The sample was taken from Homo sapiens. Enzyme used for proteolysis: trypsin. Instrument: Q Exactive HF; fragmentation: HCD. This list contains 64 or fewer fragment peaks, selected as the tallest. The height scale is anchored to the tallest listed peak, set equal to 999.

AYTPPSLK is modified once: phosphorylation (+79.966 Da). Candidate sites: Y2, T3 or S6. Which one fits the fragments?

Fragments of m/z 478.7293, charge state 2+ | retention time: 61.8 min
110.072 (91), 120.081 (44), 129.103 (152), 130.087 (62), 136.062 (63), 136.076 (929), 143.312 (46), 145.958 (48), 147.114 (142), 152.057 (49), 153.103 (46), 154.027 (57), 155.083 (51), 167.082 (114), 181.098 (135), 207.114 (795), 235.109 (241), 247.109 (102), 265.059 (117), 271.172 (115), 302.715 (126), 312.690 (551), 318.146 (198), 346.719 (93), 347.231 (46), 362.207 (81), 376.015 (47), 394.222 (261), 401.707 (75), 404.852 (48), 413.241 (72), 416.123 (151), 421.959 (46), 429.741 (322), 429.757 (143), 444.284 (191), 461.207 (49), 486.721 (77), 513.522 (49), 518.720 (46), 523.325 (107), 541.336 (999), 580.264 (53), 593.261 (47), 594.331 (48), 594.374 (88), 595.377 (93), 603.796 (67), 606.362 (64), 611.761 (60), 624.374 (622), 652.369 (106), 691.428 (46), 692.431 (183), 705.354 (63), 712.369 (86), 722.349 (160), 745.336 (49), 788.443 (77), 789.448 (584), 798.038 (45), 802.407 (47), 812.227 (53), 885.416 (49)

Site: T3. Peptide: AYT[Phospho]PPSLK. The ion evidence from b2 at 235.109 and y6 at 722.349 matches a modified T3 and not a modification on Y2. Fits T3, not S6: b3 at 416.123, y4 at 444.284 and y5 at 541.336.

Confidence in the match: secure
Assigned peaks: y1-H2O 129.103; y1-NH3 130.087; Imm-Y 136.076; y1 147.114; a2 207.114; b2 235.109; y5^2 271.172; y6-H3PO4^2 312.690; b3-H3PO4 318.146; y3 347.231; y7-H3PO4^2 394.222; b3 416.123; parent-H3PO4^2 429.741; y4 444.284; y5-H2O 523.325; y5 541.336; y6-H3PO4 624.374; b7-H3PO4 712.369; y6 722.349; y7 885.416